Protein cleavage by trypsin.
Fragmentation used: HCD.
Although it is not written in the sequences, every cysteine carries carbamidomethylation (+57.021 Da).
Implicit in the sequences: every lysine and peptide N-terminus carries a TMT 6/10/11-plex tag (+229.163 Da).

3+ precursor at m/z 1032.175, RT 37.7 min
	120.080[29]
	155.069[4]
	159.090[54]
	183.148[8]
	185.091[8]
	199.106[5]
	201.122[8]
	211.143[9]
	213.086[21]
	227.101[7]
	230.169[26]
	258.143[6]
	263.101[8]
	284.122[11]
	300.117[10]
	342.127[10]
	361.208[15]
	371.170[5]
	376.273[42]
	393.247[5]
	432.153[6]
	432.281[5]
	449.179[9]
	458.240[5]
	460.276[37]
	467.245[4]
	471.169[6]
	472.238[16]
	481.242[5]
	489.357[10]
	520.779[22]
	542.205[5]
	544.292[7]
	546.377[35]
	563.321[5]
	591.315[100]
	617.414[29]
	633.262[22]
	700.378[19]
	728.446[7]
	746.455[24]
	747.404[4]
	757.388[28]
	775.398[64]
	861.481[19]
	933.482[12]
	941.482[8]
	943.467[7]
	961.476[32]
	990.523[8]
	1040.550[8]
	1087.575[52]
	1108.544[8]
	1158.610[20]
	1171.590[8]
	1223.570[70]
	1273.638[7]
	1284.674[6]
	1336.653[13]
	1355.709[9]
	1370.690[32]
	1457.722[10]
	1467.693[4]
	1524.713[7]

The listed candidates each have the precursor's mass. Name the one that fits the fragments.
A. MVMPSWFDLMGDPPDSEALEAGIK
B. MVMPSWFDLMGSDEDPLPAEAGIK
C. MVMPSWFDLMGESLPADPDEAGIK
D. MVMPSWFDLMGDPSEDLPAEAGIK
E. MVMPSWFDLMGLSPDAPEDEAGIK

E fits best.

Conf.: 99%
What each peak is:
- F immonium, 120.080
- W immonium, 159.090
- PS internal, 185.091
- PE-CO internal, 199.106
- LS internal, 201.122
- PD internal, 213.086
- PE internal, 227.101
- cleaved tag, 230.169
- GLS internal, 258.143
- FD internal, 263.101
- PDA internal, 284.122
- SPD internal, 300.117
- PED internal, 342.127
- b1+, 361.208
- PSW internal, 371.170
- y1+, 376.273
- a2+, 432.281
- WFD internal, 449.179
- b2+, 460.276
- PEDE internal, 471.169
- y2+, 489.357
- PEDEA internal, 542.205
- y8++, 544.292
- y3+, 546.377
- a3+, 563.321
- b3+, 591.315
- y4+, 617.414
- PSWFD internal, 633.262
- y5-H2O+, 728.446
- y5+, 746.455
- a5+, 747.404
- b5-H2O+, 757.388
- b5+, 775.398
- y6+, 861.481
- a6+, 933.482
- b6-H2O+, 943.467
- b6+, 961.476
- y7+, 990.523
- y8+, 1087.575
- b7+, 1108.544
- y9+, 1158.610
- b8+, 1223.570
- y10+, 1273.638
- b9+, 1336.653
- y11+, 1370.690
- y12+, 1457.722
- b10+, 1467.693
- b11+, 1524.713